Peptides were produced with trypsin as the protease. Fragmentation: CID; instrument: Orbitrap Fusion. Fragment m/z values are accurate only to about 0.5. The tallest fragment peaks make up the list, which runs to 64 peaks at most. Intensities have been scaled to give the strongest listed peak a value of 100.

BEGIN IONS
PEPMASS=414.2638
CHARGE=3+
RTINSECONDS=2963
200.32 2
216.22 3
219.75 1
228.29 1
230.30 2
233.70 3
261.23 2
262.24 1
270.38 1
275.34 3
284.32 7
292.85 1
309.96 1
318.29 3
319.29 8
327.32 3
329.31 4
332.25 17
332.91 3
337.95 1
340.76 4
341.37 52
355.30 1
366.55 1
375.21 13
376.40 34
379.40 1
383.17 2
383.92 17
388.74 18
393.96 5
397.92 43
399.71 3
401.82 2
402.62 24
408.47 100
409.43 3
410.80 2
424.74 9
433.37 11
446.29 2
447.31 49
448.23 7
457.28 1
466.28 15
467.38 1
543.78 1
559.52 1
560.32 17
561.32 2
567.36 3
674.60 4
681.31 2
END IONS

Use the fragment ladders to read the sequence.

In neutral form, the 3+ precursor at m/z 414.2638 has a mass of 1239.770 Da.

y ions, from the C-terminus, starting at water plus a proton (19.018):
y1 376.40: +357.38 = K(+229.16)
y2 447.31: +70.91 = A
y3 560.32: +113.01 = L/I
y4 674.60: +114.28 = N
Going from the last y ion to the whole peptide (MH+): 566.18 = an unassigned stretch

Start at 1.007 (a proton) and follow the b series from the N-terminus:
b1 329.31: +328.30 = V with the terminal +229.16
b2 466.28: +136.97 = H
b3 567.36: +101.08 = T

The matching sequence is (tmt)-VHTNLAK(tmt), which has a calculated mass of 1239.771 Da. These steps cannot tell L from I.

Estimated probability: 0.98
Interpreted peaks:
233.70  b(2)++
284.32  b(3)++
329.31  b(1)
332.25  b(4)-H2O++
341.37  b(4)++
376.40  y(1)
388.74  y(5)++ or b(5)-H2O++
397.92  b(5)++
408.47  p-H2O+++
424.74  b(6)-NH3++ or b(6)-H2O++
433.37  b(6)++
447.31  y(2)
448.23  y(2) 13C
466.28  b(2)
467.38  b(2) 13C
560.32  y(3)
561.32  y(3) 13C
567.36  b(3)
674.60  y(4)